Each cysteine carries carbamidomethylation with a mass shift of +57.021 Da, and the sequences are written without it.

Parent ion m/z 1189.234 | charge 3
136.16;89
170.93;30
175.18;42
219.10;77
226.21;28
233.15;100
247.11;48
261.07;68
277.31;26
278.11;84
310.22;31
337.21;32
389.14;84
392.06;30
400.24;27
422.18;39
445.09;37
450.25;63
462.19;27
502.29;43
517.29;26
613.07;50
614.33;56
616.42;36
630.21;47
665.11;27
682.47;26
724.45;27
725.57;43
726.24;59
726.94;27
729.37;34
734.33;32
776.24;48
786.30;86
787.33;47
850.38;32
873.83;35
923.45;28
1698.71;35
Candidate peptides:
#1 DMAPYQGPALYVYNNAVFTPEDWHGIQEIAR | highly likely
PTMs: none; Molecular formula: C163H233N41O48S; Share of listed intensity explained: 33%; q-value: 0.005; Measured neutral mass: 3564.680 Da; Order taken from the database: D1-M2, A3-V17, F18-E21, D22-W23, Q27-A30
Fragment ions:
136.16;89 = immonium Y
170.93;30 = ?
175.18;42 = y1
219.10;77 = a2
226.21;28 = ?
233.15;100 = ?
247.11;48 = b2
261.07;68 = ?
277.31;26 = ?
278.11;84 = ?
310.22;31 = ?
337.21;32 = ?
389.14;84 = ?
392.06;30 = ?
400.24;27 = ?
422.18;39 = ?
445.09;37 = ?
450.25;63 = ?
462.19;27 = y8++
502.29;43 = ?
517.29;26 = ?
613.07;50 = y10++
614.33;56 = ?
616.42;36 = y5
630.21;47 = ?
665.11;27 = ?
682.47;26 = ?
724.45;27 = ?
725.57;43 = ?
726.24;59 = ?
726.94;27 = ?
729.37;34 = y6
734.33;32 = ?
776.24;48 = ?
786.30;86 = y7
787.33;47 = y7 iso1
850.38;32 = ?
873.83;35 = ?
923.45;28 = y8
1698.71;35 = y14

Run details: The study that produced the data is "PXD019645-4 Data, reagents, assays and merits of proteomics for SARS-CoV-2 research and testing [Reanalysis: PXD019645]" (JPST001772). Spectral libraries for DIA and PRM assays of viral proteins were also generated. The enzyme used for digestion was trypsin. Measurements were performed with Orbitrap Fusion Lumos as the instrument. Expect fragment mass errors of up to 0.5 m/z.